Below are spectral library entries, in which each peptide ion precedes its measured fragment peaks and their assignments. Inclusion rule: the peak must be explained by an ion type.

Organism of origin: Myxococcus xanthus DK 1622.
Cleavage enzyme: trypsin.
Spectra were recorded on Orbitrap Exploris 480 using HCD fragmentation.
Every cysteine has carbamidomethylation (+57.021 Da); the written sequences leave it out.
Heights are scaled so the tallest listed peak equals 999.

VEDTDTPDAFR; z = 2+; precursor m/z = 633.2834
284.1237 20 internal-PDA
300.1194 28 internal-TDT-H2O
303.1563 17 y5(2+)
318.1321 25 internal-TDT
322.1864 36 y2
328.1145 43 internal-EDT-H2O
332.1095 27 internal-DTD
344.1455 159 b3
346.1227 22 internal-EDT
393.2244 214 y3
427.1808 18 b4-H2O
433.1581 29 internal-DTDT
445.1952 42 b4
452.7164 19 y8-H2O(2+)
461.1518 27 internal-EDTD
491.2262 12 y4-NH3
508.2503 46 y4
510.2278 39 y9-H2O(2+)
542.2129 19 b5-H2O
588.2769 32 y5-NH3
605.3047 655 y5
643.2624 22 b6-H2O
661.2643 13 b6
688.3406 15 y6-H2O
706.3516 515 y6
803.3677 46 y7-H2O
821.3786 370 y7
904.4180 25 y8-H2O
922.4262 366 y8
1037.4536 999 y9
1148.4845 82 y10-H2O
1166.4983 198 y10
ID confidence: very high

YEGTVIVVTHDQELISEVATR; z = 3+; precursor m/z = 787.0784
265.1186 999 a2
293.1135 689 b2
312.2278 75 internal-VIV
347.2047 86 y3
350.1346 167 b3
371.2295 87 internal-GTVI
433.1717 196 b4-H2O
446.2722 111 y4
451.1843 128 b4
532.2429 126 b5-H2O
558.2928 111 y5-NH3
575.3158 99 y5
662.3471 473 y6
699.3537 234 y12(2+)
736.3657 71 b13(2+)
736.8666 79 b13(2+) 13C
749.8742 252 y13(2+)
775.4333 238 y7
781.0782 74 parent-H2O(3+)
781.4171 143 parent-H2O(3+) 13C
799.4171 370 y14(2+)
848.9500 453 y15(2+)
888.5108 165 y8
905.4894 768 y16(2+)
955.0257 415 y17(2+)
1005.5506 116 y18(2+)
1017.5497 72 y9
1025.0505 84 y19-H2O(2+)
1025.5499 173 y19-NH3(2+)
1034.0634 930 y19(2+)
1089.5714 117 y20-H2O(2+)
1098.5920 187 y20(2+)
1127.5978 139 y10-H2O
1145.6156 159 y10
1260.6475 217 y11
1397.6970 216 y12
1498.7466 204 y13
1597.8116 122 y14
ID confidence: very high

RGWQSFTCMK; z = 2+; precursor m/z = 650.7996
278.1536 686 y2
423.2012 281 b7-H2O(2+)
432.2077 226 b7(2+)
438.1856 466 y3
512.2260 131 b8(2+)
528.2672 206 b4
539.2289 224 y4
615.2984 253 b5
641.7934 482 parent-H2O(2+)
642.2853 986 parent-NH3(2+)
686.3065 334 y5
762.3767 593 b6
773.3329 284 y6
835.4161 142 a7
845.4042 412 b7-H2O
863.4139 775 b7
995.4524 261 a8
1023.4490 999 b8
1144.4849 159 y9
1154.4899 577 b9
ID confidence: very high